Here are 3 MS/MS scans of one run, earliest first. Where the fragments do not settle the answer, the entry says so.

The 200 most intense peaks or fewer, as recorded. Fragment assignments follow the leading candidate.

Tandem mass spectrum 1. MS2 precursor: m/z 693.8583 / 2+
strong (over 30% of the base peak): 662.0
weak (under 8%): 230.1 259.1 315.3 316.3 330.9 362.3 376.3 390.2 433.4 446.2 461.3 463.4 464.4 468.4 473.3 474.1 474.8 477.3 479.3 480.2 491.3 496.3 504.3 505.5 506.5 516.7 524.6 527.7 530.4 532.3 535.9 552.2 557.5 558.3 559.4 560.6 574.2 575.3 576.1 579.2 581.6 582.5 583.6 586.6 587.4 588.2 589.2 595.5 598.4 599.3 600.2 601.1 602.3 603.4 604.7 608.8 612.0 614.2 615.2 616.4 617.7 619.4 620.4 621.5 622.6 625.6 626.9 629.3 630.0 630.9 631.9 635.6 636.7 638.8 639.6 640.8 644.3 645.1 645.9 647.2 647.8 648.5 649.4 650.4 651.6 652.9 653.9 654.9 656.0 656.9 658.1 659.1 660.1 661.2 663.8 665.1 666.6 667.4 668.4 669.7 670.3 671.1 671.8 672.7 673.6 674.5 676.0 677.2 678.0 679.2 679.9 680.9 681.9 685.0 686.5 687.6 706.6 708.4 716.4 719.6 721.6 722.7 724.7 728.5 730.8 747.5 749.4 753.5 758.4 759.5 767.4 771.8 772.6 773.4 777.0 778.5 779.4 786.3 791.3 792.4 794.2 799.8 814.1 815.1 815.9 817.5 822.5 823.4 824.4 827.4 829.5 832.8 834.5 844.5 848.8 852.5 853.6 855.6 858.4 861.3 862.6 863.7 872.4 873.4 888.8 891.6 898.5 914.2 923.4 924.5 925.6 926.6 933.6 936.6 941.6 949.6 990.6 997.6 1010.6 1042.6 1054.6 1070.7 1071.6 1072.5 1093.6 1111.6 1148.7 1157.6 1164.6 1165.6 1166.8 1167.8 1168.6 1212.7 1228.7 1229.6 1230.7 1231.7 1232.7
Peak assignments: 685.0: precursor-H2O(2+)
Candidates, best first:
* [+229.1629]-C[+57.0215]AAM[+15.9949]LVYGTR - possible, 60%

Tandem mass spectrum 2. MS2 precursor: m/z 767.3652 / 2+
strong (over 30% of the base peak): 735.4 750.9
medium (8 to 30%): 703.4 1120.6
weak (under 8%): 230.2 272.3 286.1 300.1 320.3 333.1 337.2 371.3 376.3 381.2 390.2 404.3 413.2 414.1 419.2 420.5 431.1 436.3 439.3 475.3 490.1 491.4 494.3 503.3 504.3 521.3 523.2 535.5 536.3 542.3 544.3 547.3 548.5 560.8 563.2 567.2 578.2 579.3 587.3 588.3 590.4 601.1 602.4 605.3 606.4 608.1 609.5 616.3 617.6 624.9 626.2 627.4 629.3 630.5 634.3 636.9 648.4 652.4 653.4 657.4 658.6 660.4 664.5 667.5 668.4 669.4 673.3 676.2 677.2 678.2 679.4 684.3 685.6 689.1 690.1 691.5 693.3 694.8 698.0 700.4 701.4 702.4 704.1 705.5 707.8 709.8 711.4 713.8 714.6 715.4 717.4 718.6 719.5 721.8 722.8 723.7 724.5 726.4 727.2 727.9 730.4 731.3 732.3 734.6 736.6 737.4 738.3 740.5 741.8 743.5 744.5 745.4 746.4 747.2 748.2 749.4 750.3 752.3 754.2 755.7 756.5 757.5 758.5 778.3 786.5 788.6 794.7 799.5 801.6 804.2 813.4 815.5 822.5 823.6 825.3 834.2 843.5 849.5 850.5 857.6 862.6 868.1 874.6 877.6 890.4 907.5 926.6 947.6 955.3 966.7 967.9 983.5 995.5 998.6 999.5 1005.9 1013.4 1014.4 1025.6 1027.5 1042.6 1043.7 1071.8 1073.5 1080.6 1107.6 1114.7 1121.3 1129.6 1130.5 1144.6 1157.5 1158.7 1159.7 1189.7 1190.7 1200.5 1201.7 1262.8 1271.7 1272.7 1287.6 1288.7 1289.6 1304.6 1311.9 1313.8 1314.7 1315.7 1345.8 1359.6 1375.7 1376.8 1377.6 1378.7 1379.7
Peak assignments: 1272.7: b9 | 703.4: b4-H2O | 758.5: precursor-H2O(2+)
Candidates, best first:
* [+229.1629]-C[+57.0215]AM[+15.9949]LEYTTGSR - probable, 90%
PTMs: a TMT 6/10/11-plex tag on the N-terminus, carbamidomethylation on C1 and oxidation on M3
Precursor mass error: -0.5 ppm
Backbone bonds with an ion: 1 of 10
Protein: General transcription factor 3C polypeptide 1 (GTF3C1, Q12789)
Position in protein: 1091-1101
Species: Homo sapiens

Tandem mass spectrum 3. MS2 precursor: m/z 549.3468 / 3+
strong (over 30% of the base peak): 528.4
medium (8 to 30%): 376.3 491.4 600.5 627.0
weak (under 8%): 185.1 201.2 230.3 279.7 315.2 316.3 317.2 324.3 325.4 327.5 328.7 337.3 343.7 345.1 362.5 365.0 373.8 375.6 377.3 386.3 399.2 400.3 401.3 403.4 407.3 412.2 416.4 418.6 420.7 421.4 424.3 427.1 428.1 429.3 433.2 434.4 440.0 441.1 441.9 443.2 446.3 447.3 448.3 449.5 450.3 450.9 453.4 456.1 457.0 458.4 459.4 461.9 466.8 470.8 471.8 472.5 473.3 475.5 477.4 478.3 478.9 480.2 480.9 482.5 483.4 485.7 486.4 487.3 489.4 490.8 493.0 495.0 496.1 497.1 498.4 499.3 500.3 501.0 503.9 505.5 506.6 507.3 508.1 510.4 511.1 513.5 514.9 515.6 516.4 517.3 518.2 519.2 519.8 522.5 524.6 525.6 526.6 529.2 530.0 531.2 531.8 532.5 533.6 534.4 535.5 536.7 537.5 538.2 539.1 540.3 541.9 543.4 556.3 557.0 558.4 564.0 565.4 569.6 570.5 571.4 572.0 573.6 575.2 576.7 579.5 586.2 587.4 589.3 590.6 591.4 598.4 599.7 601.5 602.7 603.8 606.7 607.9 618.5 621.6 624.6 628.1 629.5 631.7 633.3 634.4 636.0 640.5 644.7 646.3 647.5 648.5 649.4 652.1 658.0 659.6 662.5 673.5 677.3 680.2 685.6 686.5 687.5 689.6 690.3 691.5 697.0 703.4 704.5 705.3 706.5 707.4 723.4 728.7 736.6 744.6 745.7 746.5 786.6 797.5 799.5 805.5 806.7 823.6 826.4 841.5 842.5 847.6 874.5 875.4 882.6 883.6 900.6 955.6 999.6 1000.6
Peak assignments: 376.3: y1 +K[+229.1629] | 447.3: y2 +A | 534.4: y3 +S | 647.5: y4 +I | 450.9: b6(2+) | 500.3: b7(2+) +V | 557.0: b8(2+) +I | 600.5: b9(2+) +S | 636.0: b10(2+) +A | 441.9: b6-H2O(2+) | 491.4: b7-H2O(2+) | 591.4: b9-H2O(2+) | 627.0: b10-H2O(2+) | 377.3: y1 isotope | 448.3: y2 isotope | 535.5: y3 isotope | 648.5: y4 isotope
Candidates, best first:
* [+229.1629]-SQLQITVISAK[+229.1629] - probable, 90%
PTMs: a TMT 6/10/11-plex tag on the N-terminus and a TMT 6/10/11-plex tag on K11
Precursor mass error: +0.3 ppm
Backbone bonds with an ion: 5 of 10
Protein: E3 ubiquitin-protein ligase Itchy homolog (ITCH, Q96J02)
Position in protein: 18-28
Species: Homo sapiens

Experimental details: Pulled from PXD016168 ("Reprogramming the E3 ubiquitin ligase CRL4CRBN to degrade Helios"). Species of origin: Homo sapiens. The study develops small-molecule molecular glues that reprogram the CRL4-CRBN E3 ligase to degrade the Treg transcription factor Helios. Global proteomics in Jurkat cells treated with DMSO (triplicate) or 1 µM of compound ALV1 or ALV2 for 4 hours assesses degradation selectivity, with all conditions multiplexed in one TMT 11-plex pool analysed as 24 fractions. The proteins were cleaved with trypsin. Mass spectrometer Orbitrap Fusion Lumos, fragmentation CID. Fragment m/z values are accurate only to about 0.5.